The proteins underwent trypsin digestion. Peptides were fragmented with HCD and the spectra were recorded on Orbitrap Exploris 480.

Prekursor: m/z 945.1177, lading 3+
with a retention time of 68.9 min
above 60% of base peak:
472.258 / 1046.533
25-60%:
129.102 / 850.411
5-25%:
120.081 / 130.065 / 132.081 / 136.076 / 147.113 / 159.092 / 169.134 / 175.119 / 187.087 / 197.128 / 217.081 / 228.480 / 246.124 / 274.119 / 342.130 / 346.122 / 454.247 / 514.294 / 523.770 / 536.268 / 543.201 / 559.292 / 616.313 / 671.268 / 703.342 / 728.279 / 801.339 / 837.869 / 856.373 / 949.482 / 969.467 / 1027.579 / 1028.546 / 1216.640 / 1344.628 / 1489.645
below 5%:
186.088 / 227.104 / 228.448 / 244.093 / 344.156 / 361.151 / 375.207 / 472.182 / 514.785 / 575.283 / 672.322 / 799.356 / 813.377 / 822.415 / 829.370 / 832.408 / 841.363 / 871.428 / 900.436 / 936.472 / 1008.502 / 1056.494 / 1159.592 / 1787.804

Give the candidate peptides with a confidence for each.
SWSEESLKPSDNEQGLPVFSGSPPMK [very strong, 99%]

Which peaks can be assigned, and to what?
1046.53: y10, 472.26: y4, 850.41: y8, 129.10: y1-H2O, 274.12: b2, 169.13: PV-CO internal, 246.12: a2, 197.13: PV internal, 523.77: y10++, 703.34: y7, 1216.64: y12, 949.48: y9, 159.09: imm W, 671.27: PSDNEQ internal, 616.31: y6, 120.08: imm F, 1489.65: b13, 801.34: b7-H2O, 837.87: b15++, 543.20: PSDNE internal, 346.12: SEE internal, 559.29: y5, 147.11: y1, 217.08: SE internal, 454.25: y4-H2O, 244.09: NE internal, 1787.80: b16, 186.09: QG internal, 375.21: y3, 361.15: b3, 575.28: PVFSGS internal, 472.18: b4-H2O, 832.41: y8-H2O

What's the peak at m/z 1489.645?
You are looking at b13 at m/z 1489.645, which corresponds to the first 13 residues (SWSEESLKPSDNE), charge 1+.

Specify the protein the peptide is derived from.
BCL-6 corepressor (BCOR, Q6W2J9), residues 1269 to 1294.